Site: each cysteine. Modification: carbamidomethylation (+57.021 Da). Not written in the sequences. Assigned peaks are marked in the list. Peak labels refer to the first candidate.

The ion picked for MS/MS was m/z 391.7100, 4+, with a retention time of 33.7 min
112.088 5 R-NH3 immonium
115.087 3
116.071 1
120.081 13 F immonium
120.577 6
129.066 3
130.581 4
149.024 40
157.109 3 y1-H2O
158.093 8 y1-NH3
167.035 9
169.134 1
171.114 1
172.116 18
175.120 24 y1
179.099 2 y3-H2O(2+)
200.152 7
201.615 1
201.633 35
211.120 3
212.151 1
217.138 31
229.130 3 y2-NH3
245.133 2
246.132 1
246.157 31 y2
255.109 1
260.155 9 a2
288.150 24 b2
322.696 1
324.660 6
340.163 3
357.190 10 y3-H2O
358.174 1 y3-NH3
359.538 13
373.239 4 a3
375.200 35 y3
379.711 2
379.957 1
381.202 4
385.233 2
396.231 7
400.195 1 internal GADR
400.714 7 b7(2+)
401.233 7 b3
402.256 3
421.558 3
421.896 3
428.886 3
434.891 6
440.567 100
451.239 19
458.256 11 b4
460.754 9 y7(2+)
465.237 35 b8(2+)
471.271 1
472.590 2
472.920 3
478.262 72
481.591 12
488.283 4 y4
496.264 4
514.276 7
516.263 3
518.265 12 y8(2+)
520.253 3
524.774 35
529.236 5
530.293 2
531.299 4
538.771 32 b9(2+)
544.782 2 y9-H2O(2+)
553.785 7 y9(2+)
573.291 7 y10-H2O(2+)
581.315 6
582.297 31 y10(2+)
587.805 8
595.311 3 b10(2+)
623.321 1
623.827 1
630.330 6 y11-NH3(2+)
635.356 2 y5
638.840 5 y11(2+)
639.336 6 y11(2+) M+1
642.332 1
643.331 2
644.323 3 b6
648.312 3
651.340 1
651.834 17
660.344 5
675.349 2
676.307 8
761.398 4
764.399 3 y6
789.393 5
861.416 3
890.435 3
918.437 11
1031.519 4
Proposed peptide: RMLGADREFIEAR
Confidence in the match: 99%
PTMs: none
Molecular formula: C66H110N22O20S
Share of listed intensity explained: 39%
Backbone bonds with an ion: 11 of 12
Neutral mass: 1562.811 Da
Stretches of unproven order: R1-M2

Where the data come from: Organism(s): Homo sapiens. Digested with trypsin. These are HCD spectra.